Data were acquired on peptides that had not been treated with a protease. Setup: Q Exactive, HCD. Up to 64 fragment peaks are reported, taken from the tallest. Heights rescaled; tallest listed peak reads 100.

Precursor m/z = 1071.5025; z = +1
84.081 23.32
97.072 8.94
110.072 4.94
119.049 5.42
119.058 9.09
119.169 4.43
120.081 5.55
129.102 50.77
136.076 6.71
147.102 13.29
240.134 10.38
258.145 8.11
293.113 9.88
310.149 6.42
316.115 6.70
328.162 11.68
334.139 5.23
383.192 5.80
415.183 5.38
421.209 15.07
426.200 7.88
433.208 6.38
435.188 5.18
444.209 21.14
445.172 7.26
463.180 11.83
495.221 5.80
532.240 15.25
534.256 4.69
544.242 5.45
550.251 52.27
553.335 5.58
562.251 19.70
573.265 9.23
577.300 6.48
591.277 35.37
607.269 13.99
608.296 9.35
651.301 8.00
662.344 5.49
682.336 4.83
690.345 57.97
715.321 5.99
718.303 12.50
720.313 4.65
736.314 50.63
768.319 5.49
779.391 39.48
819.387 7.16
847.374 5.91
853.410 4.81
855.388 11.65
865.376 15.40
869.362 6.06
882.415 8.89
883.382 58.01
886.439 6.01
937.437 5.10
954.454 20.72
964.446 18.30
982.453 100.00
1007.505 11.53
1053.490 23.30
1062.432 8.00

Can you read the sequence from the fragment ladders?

The precursor m/z of 1071.5025 at charge 1+ translates to a neutral mass of 1070.495 Da.

For the b series, read from the N-terminus and start from a proton (1.007):
b2 293.113: +292.106 = tentatively E + Y, order unknown
b3 421.209: +128.096 = K
b4 550.251: +129.042 = E
b5 607.269: +57.018 = G
b6 736.314: +129.045 = E
b7 883.382: +147.068 = F
b8 982.453: +99.071 = V
From the last b ion up to MH+ less water: 71.04 = A

Together the steps give (292.106 Da)KEGEFVA, with each open stretch written as its mass.

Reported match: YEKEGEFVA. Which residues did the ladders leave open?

Gap 292.106 -> YE (292.106)
The whole peptide comes to 1070.492 Da, against 1070.495 measured.

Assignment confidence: confident, 99%
Annotated peaks: 651.301 (y6), 779.391 (y7), 293.113 (b2), 421.209 (b3), 550.251 (b4), 607.269 (b5), 736.314 (b6), 883.382 (b7), 982.453 (b8), 532.240 (b4-18), 718.303 (b6-18), 865.376 (b7-18), 964.446 (b8-18), 855.388 (a7), 954.454 (a8), 1053.490 (prec-18), 240.134 (int EK-18), 258.145 (int EK), 316.115 (int EGE), 334.139 (int GEF), 433.208 (int GEFV), 444.209 (int EKEG), 463.180 (int EGEF), 84.081 (imm K-17), 120.081 (imm F), 136.076 (imm Y)